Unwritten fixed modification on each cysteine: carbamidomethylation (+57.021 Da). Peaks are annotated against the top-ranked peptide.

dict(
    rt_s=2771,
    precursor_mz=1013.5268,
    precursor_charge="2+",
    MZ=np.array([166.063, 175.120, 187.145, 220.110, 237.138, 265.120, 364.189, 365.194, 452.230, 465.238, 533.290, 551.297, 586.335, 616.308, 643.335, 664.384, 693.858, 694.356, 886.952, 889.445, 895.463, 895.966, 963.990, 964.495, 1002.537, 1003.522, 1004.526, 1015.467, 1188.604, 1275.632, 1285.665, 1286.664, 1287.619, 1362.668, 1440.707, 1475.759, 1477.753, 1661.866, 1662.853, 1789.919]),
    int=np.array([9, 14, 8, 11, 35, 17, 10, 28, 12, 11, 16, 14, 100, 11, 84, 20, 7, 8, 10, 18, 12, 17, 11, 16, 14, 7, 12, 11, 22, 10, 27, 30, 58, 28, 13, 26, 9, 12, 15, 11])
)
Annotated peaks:
y1	175.120
b2	237.138
b3	365.194
b4	452.230
b5-18	533.290
b5	551.297
y5	586.335
b6	664.384
y16-17(2+)	886.952
y8	889.445
y16(2+)	895.463
y16(2+) M+1	895.966
y17(2+)	963.990
y17(2+) M+1	964.495
y9	1002.537
precursor-18(2+)	1004.526
y10	1188.604
y11	1275.632
y12	1362.668
b13	1440.707
y13	1475.759
y15	1661.866
y16	1789.919
Leading candidate: VHQSVISSWLSTDPAKDR
Probability correct: 0.99
Monoisotopic mass: 2025.0280 Da
Error: +5.5 ppm
Share of listed intensity explained: 59%
Cleavages seen: 12 of 17
Precursor neutral mass: 2025.039 Da

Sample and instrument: Sample origin: Homo sapiens. Fragmented using HCD.